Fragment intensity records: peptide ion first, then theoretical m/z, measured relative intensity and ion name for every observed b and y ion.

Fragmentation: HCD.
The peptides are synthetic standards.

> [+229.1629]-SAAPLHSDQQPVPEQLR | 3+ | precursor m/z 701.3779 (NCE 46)
175.119 200 y1
288.203 40 y2
317.202 130 b1
388.239 380 b2
403.740 50 b6(2+)
416.262 90 y3
447.256 30 b7(2+)
459.276 999 b3
504.769 70 b8(2+)
545.304 20 y4
556.329 230 b4
568.799 20 b9(2+)
642.357 160 y5
669.413 470 b5
741.425 30 y6
806.472 10 b6
838.478 170 y7
1094.595 20 y9
1296.654 20 y11

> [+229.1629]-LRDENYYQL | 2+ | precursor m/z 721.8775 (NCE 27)
260.160 90 y2
372.216 20 b4(2+)
423.224 30 y3
429.238 30 b5(2+)
499.355 10 b2
510.769 80 b6(2+)
592.301 260 b7(2+)
614.382 110 b3
656.330 999 b8(2+)
743.425 20 b4
829.373 20 y6
857.468 20 b5
1020.531 50 b6
1183.594 110 b7

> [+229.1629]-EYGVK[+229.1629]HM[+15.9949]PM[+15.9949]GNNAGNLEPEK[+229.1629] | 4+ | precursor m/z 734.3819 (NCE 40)
301.689 200 y3(2+)
359.213 50 b1
376.276 390 y1
391.566 50 b6(3+)
440.578 50 b7(3+)
505.318 240 y2
518.316 180 b5(2+)
521.940 20 b9(3+)
522.276 30 b2
578.962 30 b11(3+)
579.298 50 b3
586.845 400 b6(2+)
602.371 999 y3
616.976 80 b12(3+)
640.655 30 b13(3+)
659.662 20 b14(3+)
660.363 220 b7(2+)
678.366 50 b4
697.677 20 b15(3+)
731.414 100 y4
844.498 30 y5
867.939 10 b11(2+)
960.479 10 b13(2+)
1015.562 40 y7
1035.624 40 b5
1046.011 10 b15(2+)
1172.683 40 b6

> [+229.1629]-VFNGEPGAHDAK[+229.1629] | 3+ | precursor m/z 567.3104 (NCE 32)
329.239 80 b1
350.203 509 y4(2+)
376.276 130 y1
385.722 90 y5(2+)
414.232 60 y6(2+)
447.313 330 y2
462.759 999 y7(2+)
476.307 50 b2
555.791 60 y9(2+)
562.340 539 y3
569.796 90 b9(2+)
590.350 50 b3
612.812 10 y10(2+)
627.309 120 b10(2+)
647.371 120 b4
662.828 30 b11(2+)
686.346 30 y11(2+)
699.399 180 y4
770.436 40 y5
776.414 769 b5
827.457 50 y6
924.510 90 y7
930.488 110 b7
1001.525 240 b8

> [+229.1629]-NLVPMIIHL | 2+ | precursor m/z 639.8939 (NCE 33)
269.161 999 y2
344.213 40 b1
382.245 140 y3
457.297 150 b2
495.329 20 y4
556.366 809 b3
574.347 200 b8(2+)
653.418 10 b4
723.422 50 y6
784.459 390 b5
897.543 519 b6
1010.627 509 b7

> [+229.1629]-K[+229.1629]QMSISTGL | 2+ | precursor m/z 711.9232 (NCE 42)
132.102 80 y1
189.123 130 y2
290.171 30 y3
467.283 999 b4(2+)
523.825 240 b5(2+)
567.341 290 b6(2+)
587.428 140 b1
617.865 30 b7(2+)
646.376 30 b8(2+)
715.487 120 b2
846.527 90 b3
933.559 160 b4
1046.643 30 b5
1133.675 30 b6

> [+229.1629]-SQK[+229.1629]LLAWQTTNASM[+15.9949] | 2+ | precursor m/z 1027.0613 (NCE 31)
166.053 180 y1
253.085 330 y2
317.202 50 b1
324.122 110 y3
438.165 100 y4
445.261 40 b2
539.213 90 y5
640.261 110 y6
643.405 380 b7(2+)
707.435 679 b8(2+)
757.958 589 b9(2+)
768.319 50 y7
808.482 470 b10(2+)
865.504 999 b11(2+)
901.022 989 b12(2+)
915.603 250 b4
944.538 440 b13(2+)
1028.687 280 b5
1099.724 410 b6
1285.803 110 b7
1413.862 140 b8
1514.910 50 b9

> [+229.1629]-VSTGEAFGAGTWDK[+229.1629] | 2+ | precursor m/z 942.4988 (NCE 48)
329.239 919 b1
376.276 999 y1
416.271 480 b2
491.303 200 y2
517.318 240 b3
574.340 280 b4
677.382 90 y3
703.382 639 b5
774.419 220 b6
778.430 40 y4
835.451 50 y5
921.488 60 b7
963.510 30 y7
978.509 70 b8
1049.547 20 b9